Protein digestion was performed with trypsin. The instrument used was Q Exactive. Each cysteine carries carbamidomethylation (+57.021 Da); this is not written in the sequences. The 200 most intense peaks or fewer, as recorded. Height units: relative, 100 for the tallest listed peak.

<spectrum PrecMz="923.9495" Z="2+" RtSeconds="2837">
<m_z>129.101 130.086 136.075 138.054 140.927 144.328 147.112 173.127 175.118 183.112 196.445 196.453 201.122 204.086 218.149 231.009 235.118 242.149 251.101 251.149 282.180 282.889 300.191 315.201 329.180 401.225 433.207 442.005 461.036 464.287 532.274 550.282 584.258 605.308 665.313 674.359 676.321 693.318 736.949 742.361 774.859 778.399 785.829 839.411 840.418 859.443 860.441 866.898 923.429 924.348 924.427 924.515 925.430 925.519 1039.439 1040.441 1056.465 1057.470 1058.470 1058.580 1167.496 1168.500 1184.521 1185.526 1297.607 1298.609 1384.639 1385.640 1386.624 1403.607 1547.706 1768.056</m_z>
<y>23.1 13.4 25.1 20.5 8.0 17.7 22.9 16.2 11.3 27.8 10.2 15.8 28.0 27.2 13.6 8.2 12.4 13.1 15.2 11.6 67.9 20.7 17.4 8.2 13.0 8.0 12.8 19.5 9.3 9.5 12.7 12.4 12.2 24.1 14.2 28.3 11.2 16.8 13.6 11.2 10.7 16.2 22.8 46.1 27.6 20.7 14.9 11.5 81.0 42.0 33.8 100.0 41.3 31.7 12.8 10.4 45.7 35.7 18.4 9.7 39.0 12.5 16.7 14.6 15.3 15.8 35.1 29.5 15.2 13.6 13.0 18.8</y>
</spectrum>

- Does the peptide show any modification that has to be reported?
  No, there is none to report.

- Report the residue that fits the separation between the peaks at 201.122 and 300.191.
  Difference 99.069, in line with valine (V) (residue mass 99.068).

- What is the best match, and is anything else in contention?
  VTVYSIQGCPHCVQAK
Match probability: 0.99
Next best: none in contention

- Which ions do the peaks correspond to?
  129.101 is y1-H2O, 130.086 is y1-NH3, 136.075 is Y immonium, 147.112 is y1, 173.127 is a2, 183.112 is b2-H2O, 201.122 is b2, 218.149 is y2, 235.118 is int(PH), 242.149 is int(IQ), 251.101 is int(YS), 282.180 is b3-H2O, 300.191 is b3, 329.180 is y3-NH3, 532.274 is b5-H2O, 550.282 is b5, 584.258 is y10-NH3 2+, 605.308 is y5, 742.361 is y6, 839.411 is y7, 840.418 is y7 M+1, 1039.439 is y9-NH3, 1040.441 is y9-NH3 M+1, 1056.465 is y9, 1057.470 is y9 M+1, 1058.470 is y9 M+2, 1167.496 is y10-NH3, 1168.500 is y10-NH3 M+1, 1184.521 is y10, 1185.526 is y10 M+1, 1297.607 is y11, 1298.609 is y11 M+1, 1384.639 is y12, 1385.640 is y12 M+1, 1547.706 is y13